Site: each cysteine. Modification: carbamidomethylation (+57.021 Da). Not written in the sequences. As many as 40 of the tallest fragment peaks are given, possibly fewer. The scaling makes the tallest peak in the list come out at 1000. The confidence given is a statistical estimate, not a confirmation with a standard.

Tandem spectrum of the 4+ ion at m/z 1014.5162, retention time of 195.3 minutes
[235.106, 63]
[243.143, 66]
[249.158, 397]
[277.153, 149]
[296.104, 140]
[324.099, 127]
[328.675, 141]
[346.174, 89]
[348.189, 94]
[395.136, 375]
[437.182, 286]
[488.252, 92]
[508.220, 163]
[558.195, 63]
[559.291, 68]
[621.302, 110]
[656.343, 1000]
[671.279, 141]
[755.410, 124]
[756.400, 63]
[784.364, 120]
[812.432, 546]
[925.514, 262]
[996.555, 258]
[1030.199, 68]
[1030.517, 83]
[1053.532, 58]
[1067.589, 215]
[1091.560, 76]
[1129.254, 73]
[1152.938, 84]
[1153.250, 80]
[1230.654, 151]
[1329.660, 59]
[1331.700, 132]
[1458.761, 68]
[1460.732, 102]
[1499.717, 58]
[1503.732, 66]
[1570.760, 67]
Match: no reliable match
Precursor neutral mass: 4054.036 Da

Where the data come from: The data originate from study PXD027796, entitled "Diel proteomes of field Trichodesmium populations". Sample details: organism: Trichodesmium; material: colonies of mixed morphology; setting: open ocean surface, subtropical Atlantic; extract: SDS protein extract, tryptic digest. Cleavage enzyme: trypsin. The instrument was Q Exactive HF.